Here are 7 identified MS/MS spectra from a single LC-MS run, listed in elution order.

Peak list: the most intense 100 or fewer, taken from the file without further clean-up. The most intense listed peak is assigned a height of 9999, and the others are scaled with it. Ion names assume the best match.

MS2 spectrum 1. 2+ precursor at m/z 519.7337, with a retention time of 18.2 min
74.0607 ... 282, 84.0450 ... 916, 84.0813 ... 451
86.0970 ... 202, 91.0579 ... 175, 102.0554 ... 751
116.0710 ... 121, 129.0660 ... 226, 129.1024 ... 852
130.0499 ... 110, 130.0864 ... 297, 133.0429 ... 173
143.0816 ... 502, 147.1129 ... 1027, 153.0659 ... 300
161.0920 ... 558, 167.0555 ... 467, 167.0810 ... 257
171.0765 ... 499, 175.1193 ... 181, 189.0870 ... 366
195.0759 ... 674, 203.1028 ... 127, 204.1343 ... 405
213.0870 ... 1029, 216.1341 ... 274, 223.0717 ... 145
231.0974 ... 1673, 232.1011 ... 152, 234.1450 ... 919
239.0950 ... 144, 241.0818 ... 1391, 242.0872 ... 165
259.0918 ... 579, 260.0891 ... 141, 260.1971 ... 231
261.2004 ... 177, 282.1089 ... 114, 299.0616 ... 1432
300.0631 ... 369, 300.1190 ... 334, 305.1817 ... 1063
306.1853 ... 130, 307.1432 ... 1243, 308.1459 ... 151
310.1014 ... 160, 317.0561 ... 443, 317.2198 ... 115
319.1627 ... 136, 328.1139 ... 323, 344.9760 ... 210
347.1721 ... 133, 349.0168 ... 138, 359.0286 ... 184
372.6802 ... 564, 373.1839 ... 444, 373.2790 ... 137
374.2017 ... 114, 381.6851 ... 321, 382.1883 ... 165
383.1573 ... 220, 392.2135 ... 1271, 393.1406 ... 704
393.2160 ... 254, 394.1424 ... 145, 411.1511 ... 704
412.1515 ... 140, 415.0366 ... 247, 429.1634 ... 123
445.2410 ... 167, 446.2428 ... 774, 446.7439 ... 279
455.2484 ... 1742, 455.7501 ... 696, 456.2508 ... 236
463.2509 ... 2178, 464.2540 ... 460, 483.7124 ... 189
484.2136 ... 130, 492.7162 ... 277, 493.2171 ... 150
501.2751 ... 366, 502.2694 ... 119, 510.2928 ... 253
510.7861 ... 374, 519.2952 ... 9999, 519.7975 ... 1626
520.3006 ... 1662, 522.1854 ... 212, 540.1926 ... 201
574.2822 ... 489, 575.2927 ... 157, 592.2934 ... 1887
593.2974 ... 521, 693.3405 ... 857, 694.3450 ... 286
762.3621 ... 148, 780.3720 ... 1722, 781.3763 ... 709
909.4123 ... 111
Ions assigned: 74.0607 immonium T, 84.0450 immonium E-H2O, 84.0813 immonium K-NH3, 102.0554 a1, 129.1024 y1-H2O, 130.0864 y1-NH3, 147.1129 y1, 161.0920 int ST-CO, 171.0765 int ST-H2O, 189.0870 int ST, 216.1341 y2-H2O, 231.0974 a2, 232.1011 a2 M+1, 234.1450 y2, 241.0818 b2-H2O, 242.0872 b2-H2O M+1, 259.0918 b2, 305.1817 y3, 306.1853 y3 M+1, 328.1139 b3-H2O, 347.1721 y7++, 374.2017 y4-H2O, 381.6851 y8-H2O++, 382.1883 y8-H2O++ M+1, 392.2135 y4, 393.2160 y4 M+1, 429.1634 b4-H2O, 445.2410 y5-H2O, 463.2509 y5, 464.2540 y5 M+1, 574.2822 y6-H2O, 592.2934 y6, 593.2974 y6 M+1, 693.3405 y7, 694.3450 y7 M+1, 762.3621 y8-H2O, 780.3720 y8, 781.3763 y8 M+1, 909.4123 y9
First choice: EESTEASASK (very strong)

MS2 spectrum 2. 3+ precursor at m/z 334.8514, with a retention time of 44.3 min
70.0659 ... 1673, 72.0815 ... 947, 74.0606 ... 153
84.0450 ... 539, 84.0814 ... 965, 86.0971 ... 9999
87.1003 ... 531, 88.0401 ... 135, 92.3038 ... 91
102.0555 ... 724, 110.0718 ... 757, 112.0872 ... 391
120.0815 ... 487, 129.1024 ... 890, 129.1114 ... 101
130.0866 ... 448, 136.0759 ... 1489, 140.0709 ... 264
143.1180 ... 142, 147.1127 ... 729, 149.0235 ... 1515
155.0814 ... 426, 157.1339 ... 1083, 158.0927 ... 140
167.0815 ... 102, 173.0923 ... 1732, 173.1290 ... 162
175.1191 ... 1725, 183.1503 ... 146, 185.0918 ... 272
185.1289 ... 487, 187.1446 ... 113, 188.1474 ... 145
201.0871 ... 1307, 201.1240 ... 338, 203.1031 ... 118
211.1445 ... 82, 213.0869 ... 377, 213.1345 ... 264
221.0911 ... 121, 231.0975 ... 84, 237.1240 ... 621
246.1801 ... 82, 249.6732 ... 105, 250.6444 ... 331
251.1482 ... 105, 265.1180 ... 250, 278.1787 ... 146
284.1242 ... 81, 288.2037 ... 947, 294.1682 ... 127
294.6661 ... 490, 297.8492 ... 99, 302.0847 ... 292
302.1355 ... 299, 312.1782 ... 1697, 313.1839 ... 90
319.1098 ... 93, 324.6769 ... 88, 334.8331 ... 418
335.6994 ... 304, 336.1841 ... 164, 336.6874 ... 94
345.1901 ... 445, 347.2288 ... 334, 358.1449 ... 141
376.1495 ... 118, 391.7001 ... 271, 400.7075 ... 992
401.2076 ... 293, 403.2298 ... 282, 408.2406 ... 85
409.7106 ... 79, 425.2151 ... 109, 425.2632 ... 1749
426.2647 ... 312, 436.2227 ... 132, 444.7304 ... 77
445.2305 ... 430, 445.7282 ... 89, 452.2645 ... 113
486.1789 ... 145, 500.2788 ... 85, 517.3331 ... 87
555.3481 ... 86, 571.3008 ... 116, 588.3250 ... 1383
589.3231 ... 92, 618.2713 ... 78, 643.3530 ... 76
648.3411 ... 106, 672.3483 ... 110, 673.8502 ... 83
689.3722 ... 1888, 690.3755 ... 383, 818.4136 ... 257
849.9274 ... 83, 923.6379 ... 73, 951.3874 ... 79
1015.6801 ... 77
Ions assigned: 74.0606 immonium T, 84.0450 immonium E-H2O, 86.0971 immonium L/I, 87.1003 immonium L/I M+1, 102.0555 immonium E, 110.0718 immonium H, 112.0872 immonium R-NH3, 136.0759 immonium Y, 157.1339 a2, 158.0927 y1-NH3, 173.0923 int AE-CO, 175.1191 y1, 185.1289 b2, 201.0871 int AE, 203.1031 int ET-CO, 213.0869 int ET-H2O, 213.1345 y3++, 231.0975 int ET, 237.1240 int TY-CO, 251.1482 int LH, 265.1180 int TY, 284.1242 int AET-H2O, 294.1682 y2-H2O, 294.6661 y4++, 302.1355 int AET, 312.1782 y2, 313.1839 y2 M+1, 345.1901 y5++, 400.7075 y6-H2O++, 401.2076 y6-H2O++ M+1, 409.7106 y6++, 425.2632 y3, 426.2647 y3 M+1, 436.2227 y7-H2O++, 445.2305 y7++, 445.7282 y7++ M+1, 571.3008 y4-NH3, 588.3250 y4, 589.3231 y4 M+1, 672.3483 y5-NH3, 689.3722 y5, 690.3755 y5 M+1, 818.4136 y6
First choice: LAETYLHR (very strong)

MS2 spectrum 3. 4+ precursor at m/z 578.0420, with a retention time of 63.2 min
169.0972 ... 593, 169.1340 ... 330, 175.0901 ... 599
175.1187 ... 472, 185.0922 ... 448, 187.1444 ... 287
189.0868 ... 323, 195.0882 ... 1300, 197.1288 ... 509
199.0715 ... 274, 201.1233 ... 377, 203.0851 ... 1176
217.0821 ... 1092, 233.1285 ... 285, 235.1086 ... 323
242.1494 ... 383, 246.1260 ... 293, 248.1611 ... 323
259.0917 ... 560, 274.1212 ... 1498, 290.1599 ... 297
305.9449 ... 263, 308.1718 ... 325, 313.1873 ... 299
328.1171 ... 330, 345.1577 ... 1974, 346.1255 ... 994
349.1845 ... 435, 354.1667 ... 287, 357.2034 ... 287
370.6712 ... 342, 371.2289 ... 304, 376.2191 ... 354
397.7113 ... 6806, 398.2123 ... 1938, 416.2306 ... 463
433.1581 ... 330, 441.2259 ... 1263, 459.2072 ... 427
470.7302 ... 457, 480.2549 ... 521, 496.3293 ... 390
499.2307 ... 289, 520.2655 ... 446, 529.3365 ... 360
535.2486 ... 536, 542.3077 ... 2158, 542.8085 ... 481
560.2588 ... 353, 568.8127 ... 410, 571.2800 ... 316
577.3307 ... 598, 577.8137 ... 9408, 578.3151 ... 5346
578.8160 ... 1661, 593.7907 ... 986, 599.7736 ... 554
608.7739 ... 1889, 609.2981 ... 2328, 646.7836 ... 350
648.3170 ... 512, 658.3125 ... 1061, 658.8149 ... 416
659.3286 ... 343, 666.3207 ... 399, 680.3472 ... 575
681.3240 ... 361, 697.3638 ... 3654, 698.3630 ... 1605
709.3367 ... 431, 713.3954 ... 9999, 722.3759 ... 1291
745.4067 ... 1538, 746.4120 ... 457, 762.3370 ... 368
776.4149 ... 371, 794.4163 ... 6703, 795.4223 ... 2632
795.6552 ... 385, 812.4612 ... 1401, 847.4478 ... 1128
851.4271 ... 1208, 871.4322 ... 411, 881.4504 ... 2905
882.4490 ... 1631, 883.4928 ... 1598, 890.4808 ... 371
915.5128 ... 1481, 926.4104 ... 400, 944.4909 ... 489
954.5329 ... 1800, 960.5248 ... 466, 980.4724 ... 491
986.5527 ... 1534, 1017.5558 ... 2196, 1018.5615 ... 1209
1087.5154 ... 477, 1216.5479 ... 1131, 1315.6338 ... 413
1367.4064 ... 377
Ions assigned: 169.1340 a2, 197.1288 b2, 233.1285 y6+++, 248.1611 y2, 328.1171 int SEE-H2O, 346.1255 int SEE, 349.1845 y6++, 376.2191 y3, 397.7113 y7++, 398.2123 y7++ M+1, 441.2259 y8++, 459.2072 int LSEE, 499.2307 int PYTH, 520.2655 b10-H2O++, 593.7907 b11++, 658.3125 b12++, 658.8149 b12++ M+1, 697.3638 y6, 698.3630 y6 M+1, 794.4163 y7, 795.4223 y7 M+1, 881.4504 y8, 882.4490 y8 M+1
First choice: VPYTHASTLSEELSPPSHQTK (strong)
Another precursor seems to contribute: AMAAVPQDVVR (2+), giving 175.1187 y1, 203.0851 b2, 274.1212 b3, 345.1577 b4, 713.3954 y6, 812.4612 y7, 954.5329 y9

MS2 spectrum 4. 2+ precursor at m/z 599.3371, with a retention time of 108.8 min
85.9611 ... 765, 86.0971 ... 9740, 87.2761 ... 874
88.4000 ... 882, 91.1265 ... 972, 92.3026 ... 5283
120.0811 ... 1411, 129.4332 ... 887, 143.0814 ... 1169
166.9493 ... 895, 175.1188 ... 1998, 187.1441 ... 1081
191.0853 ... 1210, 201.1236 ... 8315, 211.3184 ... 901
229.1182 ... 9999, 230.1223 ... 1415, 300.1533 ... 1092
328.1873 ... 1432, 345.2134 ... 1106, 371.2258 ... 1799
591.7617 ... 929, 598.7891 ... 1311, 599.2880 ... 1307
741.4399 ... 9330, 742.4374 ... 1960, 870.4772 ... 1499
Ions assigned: 86.0971 immonium L/I, 175.1188 y1, 201.1236 a2, 229.1182 b2, 230.1223 b2 M+1, 328.1873 b3, 371.2258 y6++, 741.4399 y6, 742.4374 y6 M+1, 870.4772 y7
First choice: DLVEPWVAIR (strong)

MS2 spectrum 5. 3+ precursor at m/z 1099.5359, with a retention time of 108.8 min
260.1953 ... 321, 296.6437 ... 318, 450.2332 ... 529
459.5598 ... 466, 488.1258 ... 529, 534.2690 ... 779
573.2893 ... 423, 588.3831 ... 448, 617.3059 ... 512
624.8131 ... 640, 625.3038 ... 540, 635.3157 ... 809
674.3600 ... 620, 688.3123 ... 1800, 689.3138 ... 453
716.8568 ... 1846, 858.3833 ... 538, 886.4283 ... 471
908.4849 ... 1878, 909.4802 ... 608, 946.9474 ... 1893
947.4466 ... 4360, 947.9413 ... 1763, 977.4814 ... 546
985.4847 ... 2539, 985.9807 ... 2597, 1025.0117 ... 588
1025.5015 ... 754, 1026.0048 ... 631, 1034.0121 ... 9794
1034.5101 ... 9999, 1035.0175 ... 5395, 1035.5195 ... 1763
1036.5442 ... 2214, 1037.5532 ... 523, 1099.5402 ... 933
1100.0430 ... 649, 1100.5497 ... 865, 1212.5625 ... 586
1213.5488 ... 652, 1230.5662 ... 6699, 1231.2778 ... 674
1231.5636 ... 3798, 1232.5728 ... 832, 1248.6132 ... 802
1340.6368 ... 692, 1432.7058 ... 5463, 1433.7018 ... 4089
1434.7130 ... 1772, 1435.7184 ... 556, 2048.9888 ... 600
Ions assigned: 450.2332 y4, 534.2690 int PPPNQ, 573.2893 b5, 624.8131 y11++, 635.3157 int PPPNQT, 688.3123 b6, 689.3138 b6 M+1, 716.8568 y13++, 908.4849 y8, 909.4802 y8 M+1, 985.4847 y18++, 985.9807 y18++ M+1, 1025.0117 y19-H2O++, 1034.0121 y19++, 1034.5101 y19++ M+1, 1035.0175 y19++ M+2, 1035.5195 y19++ M+3, 1036.5442 y9, 1037.5532 y9 M+1, 1212.5625 b11-H2O, 1213.5488 b11-NH3, 1230.5662 b11, 1231.5636 b11 M+1, 1232.5728 b11 M+2, 1248.6132 y11, 1432.7058 y13, 1433.7018 y13 M+1, 1434.7130 y13 M+2, 1435.7184 y13 M+3
First choice: DKESLDPSNLMPPPNQTPSPDQPFTLSTSR (strong)

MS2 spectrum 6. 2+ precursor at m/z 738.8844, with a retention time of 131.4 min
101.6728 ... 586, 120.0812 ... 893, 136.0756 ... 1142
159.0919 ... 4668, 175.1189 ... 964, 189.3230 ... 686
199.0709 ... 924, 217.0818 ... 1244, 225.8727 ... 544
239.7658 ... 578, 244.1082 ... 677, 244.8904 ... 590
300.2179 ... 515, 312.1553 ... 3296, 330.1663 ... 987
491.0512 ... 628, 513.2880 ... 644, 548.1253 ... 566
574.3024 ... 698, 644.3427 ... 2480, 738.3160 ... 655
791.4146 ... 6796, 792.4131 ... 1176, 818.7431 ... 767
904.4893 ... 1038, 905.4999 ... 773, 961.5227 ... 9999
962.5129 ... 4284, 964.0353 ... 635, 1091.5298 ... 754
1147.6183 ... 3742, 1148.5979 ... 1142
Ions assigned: 120.0812 immonium F, 159.0919 immonium W, 175.1189 y1, 199.0709 b2-H2O, 217.0818 b2, 244.1082 int WG, 312.1553 b3-H2O, 330.1663 b3, 574.3024 y9++, 644.3427 y5, 791.4146 y6, 792.4131 y6 M+1, 904.4893 y7, 905.4999 y7 M+1, 961.5227 y8
First choice: DTLWGLFNNLQR (very strong)

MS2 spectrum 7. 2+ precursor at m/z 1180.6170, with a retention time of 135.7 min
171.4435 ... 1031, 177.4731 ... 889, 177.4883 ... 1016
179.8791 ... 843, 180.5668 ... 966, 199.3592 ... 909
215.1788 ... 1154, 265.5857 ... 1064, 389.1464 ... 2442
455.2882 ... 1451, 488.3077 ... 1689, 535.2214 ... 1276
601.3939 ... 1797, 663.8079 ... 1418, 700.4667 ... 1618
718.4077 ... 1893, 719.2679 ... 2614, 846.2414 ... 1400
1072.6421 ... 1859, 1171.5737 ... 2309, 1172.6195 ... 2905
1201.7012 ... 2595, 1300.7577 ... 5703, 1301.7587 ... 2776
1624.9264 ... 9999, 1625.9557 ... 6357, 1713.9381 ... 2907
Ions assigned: 389.1464 b3-NH3, 455.2882 int LEVL, 488.3077 y4, 535.2214 b4, 601.3939 y5, 700.4667 y6, 719.2679 b6-NH3, 1072.6421 y9, 1201.7012 y10, 1300.7577 y11, 1301.7587 y11 M+1, 1624.9264 y14
First choice: QYNENSPQVVEC(+57.02)LVVLEVLK (strong)

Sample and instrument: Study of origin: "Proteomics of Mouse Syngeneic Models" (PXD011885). The sample is from Mus musculus. Sample conditions: strain: MC38; tumor type: colorectal cancer; extract: membrane-enriched fraction. The digestion used trypsin. The instrument in this experiment was Q Exactive; ions were fragmented by HCD.